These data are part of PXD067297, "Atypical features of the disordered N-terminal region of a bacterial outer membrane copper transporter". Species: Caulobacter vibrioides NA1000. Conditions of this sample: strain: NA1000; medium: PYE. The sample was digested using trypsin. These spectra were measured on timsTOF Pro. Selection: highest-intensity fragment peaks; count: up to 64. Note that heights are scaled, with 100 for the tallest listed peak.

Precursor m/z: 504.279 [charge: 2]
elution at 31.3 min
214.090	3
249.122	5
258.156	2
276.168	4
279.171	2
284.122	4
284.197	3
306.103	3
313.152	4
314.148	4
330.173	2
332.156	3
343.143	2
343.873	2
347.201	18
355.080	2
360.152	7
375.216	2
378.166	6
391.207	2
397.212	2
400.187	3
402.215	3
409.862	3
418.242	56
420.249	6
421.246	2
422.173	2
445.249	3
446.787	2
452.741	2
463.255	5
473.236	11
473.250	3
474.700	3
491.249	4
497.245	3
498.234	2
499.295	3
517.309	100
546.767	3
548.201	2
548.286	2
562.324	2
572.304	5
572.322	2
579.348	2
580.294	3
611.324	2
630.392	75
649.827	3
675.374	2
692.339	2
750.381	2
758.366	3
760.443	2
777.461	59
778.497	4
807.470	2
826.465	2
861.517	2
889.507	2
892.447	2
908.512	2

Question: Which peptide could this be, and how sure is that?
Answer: ETFLVAATR
Confidence in the match: 0.99

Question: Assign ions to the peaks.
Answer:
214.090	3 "?"
249.122	5 "internal-TF"
258.156	2 "y2-18"
276.168	4 "y2"
279.171	2 "?"
284.122	4 "?"
284.197	3 "internal-LVA"
306.103	3 "?"
313.152	4 "?"
314.148	4 "?"
330.173	2 "y3-17"
332.156	3 "?"
343.143	2 "?"
343.873	2 "?"
347.201	18 "y3"
355.080	2 "?"
360.152	7 "b3-18"
375.216	2 "?"
378.166	6 "b3"
391.207	2 "?"
397.212	2 "?"
400.187	3 "?"
402.215	3 "?"
409.862	3 "?"
418.242	56 "y4"
420.249	6 "?"
421.246	2 "?"
422.173	2 "?"
445.249	3 "?"
446.787	2 "?"
452.741	2 "?"
463.255	5 "a4"
473.236	11 "b4-18"
473.250	3 "?"
474.700	3 "?"
491.249	4 "b4"
497.245	3 "?"
498.234	2 "?"
499.295	3 "y5-18"
517.309	100 "y5"
546.767	3 "?"
548.201	2 "?"
548.286	2 "?"
562.324	2 "?"
572.304	5 "b5-18"
572.322	2 "?"
579.348	2 "?"
580.294	3 "?"
611.324	2 "?"
630.392	75 "y6"
649.827	3 "?"
675.374	2 "?"
692.339	2 "?"
750.381	2 "?"
758.366	3 "?"
760.443	2 "y7-17"
777.461	59 "y7"
778.497	4 "?"
807.470	2 "?"
826.465	2 "?"
861.517	2 "?"
889.507	2 "?"
892.447	2 "?"
908.512	2 "?"